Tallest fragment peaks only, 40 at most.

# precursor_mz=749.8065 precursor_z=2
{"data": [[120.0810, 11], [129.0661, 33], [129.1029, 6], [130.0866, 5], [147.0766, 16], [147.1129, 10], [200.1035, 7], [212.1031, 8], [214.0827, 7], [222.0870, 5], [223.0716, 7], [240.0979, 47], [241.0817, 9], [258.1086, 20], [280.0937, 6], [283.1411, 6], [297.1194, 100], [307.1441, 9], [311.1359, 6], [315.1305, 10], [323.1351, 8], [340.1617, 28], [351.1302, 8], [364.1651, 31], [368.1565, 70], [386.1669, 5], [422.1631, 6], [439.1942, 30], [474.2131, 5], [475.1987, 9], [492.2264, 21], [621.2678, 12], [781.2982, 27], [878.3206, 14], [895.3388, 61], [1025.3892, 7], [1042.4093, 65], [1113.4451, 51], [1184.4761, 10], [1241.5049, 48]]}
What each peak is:
147.1129 → y1
307.1441 → y2
364.1651 → y3
492.2264 → y4
621.2678 → y5
781.2982 → y6
895.3388 → y7
1042.4093 → y8
1113.4451 → y9
1184.4761 → y10
1241.5049 → y11
258.1086 → b2
315.1305 → b3
386.1669 → b4
129.1029 → y1-H2O
130.0866 → y1-NH3
474.2131 → y4-H2O
475.1987 → y4-NH3
878.3206 → y7-NH3
1025.3892 → y8-NH3
240.0979 → b2-H2O
241.0817 → b2-NH3
297.1194 → b3-H2O
368.1565 → b4-H2O
439.1942 → b5-H2O
129.0661 → int GA
200.1035 → int GAA
120.0810 → imm F
Proposed peptide: EQGAAFNC(cam)EQGC(cam)K, 0.99
PTMs: carbamidomethylation on C8 and carbamidomethylation on C12 | Calculated monoisotopic mass: 1497.5977 Da | Share of listed intensity explained: 87% | From protein: Fanconi anemia group G protein (FANCG, O15287) | Taxon: Homo sapiens | Measured neutral mass: 1497.598 Da | Order not fixed by the main ion series: E1-Q2

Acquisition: Organism(s): Homo sapiens. Recorded for this sample: strain: HEK293T; material: cells; method: Q Exactive, data-dependent MS/MS. Peptides were produced with trypsin as the protease. Which fragmentation method? HCD.